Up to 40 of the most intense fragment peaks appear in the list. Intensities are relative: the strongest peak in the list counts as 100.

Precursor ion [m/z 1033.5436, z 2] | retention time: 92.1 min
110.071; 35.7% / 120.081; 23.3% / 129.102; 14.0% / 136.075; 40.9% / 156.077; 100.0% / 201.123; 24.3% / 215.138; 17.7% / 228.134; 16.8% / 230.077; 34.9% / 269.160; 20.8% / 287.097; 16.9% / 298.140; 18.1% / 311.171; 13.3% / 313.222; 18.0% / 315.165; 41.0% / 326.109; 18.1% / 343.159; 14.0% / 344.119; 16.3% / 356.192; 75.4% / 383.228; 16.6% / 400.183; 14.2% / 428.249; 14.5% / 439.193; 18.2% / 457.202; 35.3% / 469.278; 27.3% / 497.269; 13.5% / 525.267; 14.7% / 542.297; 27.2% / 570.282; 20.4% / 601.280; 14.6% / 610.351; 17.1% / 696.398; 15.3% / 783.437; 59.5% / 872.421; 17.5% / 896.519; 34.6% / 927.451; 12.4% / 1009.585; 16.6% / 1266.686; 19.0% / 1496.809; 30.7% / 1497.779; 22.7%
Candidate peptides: {"GGDIGGITEEQLISNLISIH": "near certain, 99%"}
Chemical formula: C89H148N24O32 | Precursor mass error: +1.7 ppm | Intensity explained: 70% | Bond coverage: 14 of 19 | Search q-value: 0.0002 | Protein: Pseudouridylate synthase RPUSD2 (RluA-2, Q9VKU8) | Location: 394-413 | Species: Drosophila melanogaster | Cleavage: one end was not made by the enzyme | Order not fixed by the main ion series: G1-D3, T8-E9, E10-Q11, N15-L16
Fragment assignments:
110.071; 35.7% immonium H / 120.081; 23.3% n/a / 129.102; 14.0% n/a / 136.075; 40.9% n/a / 156.077; 100.0% y1 / 201.123; 24.3% int IS / 215.138; 17.7% int IT / 228.134; 16.8% int NL / 230.077; 34.9% b3 / 269.160; 20.8% y2 / 287.097; 16.9% n/a / 298.140; 18.1% n/a / 311.171; 13.3% n/a / 313.222; 18.0% n/a / 315.165; 41.0% a4 / 326.109; 18.1% n/a / 343.159; 14.0% b4 / 344.119; 16.3% n/a / 356.192; 75.4% y3 / 383.228; 16.6% n/a / 400.183; 14.2% b5 / 428.249; 14.5% int LISN / 439.193; 18.2% b6-18 / 457.202; 35.3% b6 / 469.278; 27.3% y4 / 497.269; 13.5% n/a / 525.267; 14.7% n/a / 542.297; 27.2% a7 / 570.282; 20.4% b7 / 601.280; 14.6% n/a / 610.351; 17.1% n/a / 696.398; 15.3% y6 / 783.437; 59.5% y7 / 872.421; 17.5% n/a / 896.519; 34.6% y8 / 927.451; 12.4% n/a / 1009.585; 16.6% y9 / 1266.686; 19.0% y11 / 1496.809; 30.7% y13 / 1497.779; 22.7% n/a

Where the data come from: This one is from Drosophila melanogaster. The enzyme used for digestion was trypsin. The peptide ions were fragmented by HCD; the mass spectrometer was Q Exactive.